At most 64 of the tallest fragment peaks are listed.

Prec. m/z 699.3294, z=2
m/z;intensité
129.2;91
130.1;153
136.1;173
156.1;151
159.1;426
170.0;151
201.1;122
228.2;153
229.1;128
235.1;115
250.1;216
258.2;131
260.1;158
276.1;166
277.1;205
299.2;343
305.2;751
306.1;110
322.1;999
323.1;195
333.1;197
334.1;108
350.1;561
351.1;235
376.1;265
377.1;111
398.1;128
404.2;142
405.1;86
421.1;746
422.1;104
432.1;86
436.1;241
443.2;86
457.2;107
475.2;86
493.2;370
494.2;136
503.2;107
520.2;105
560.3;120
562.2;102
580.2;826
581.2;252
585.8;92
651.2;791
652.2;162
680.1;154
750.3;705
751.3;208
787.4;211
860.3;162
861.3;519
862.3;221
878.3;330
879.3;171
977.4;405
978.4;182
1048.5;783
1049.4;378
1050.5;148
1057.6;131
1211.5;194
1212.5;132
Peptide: WYAVQVASGC[Carbamidomethyl]EK - 0.99
Chemical formula: C62H92N16O19S
Error: -0.2 ppm
Bond coverage: 10 of 11
Species: Trichodesmium erythraeum
Precursor neutral mass: 1396.644 Da
Fragment assignments: 276.1 y2 +EK | 436.1 y3 +C[Carbamidomethyl] | 493.2 y4 +G | 580.2 y5 +S | 651.2 y6 +A | 750.3 y7 +V | 878.3 y8 +Q | 977.4 y9 +V | 1048.5 y10 +A | 1211.5 y11 +Y | 350.1 b2 +WY | 421.1 b3 +A | 520.2 b4 +V | 562.2 y5-H2O | 860.3 y8-H2O | 861.3 y8-NH3 | 322.1 a2 | 136.1 Imm-Y | 422.1 b3 M+1 | 494.2 y4 M+1 | 581.2 y5 M+1 | 652.2 y6 M+1 | 751.3 y7 M+1 | 862.3 y8-NH3 M+1 | 879.3 y8 M+1 | 978.4 y9 M+1 | 1049.4 y10 M+1 | 1212.5 y11 M+1

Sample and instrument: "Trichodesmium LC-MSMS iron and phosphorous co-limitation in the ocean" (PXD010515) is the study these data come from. The sample was sourced from Trichodesmium erythraeum IMS101. Recorded for this sample: strain: IMS101. Protease for the digest: trypsin. Instrument: Orbitrap Fusion. Fragment m/z values are accurate only to about 0.5.